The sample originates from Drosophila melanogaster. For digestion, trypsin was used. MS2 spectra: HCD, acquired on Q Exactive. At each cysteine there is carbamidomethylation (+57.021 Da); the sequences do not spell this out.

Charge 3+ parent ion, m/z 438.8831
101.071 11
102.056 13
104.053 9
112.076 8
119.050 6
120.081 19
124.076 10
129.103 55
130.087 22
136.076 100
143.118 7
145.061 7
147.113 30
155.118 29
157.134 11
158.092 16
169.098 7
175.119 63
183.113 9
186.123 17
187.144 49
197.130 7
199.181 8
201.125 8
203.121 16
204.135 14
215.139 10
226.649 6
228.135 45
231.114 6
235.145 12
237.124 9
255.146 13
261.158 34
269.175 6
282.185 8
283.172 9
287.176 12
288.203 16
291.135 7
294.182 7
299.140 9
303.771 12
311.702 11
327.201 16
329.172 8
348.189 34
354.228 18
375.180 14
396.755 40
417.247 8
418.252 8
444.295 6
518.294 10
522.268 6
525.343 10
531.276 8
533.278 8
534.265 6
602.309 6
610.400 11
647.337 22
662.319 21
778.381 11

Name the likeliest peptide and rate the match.
INVYYNEASGGK
Reliability: very strong

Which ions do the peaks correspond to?
147.113 [y_1], 204.135 [y_2], 261.158 [y_3], 348.189 [y_4], 662.319 [y_7], 228.135 [b_2], 327.201 [b_3], 129.103 [y_1-H2O], 130.087 [y_1-NH3], 186.123 [y_2-H2O], 102.056 [imm. E], 136.076 [imm. Y]

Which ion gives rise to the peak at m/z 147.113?
The identity of the m/z 147.113 peak is y_1: the last residue (K), charge 1+.

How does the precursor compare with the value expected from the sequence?
The computed m/z is 438.8823; the error is therefore +1.7 ppm.

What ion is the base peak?
Ion: imm. Y. m/z: 136.076. Corresponds to the immonium ion of tyrosine.

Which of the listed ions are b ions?
b2 and b3.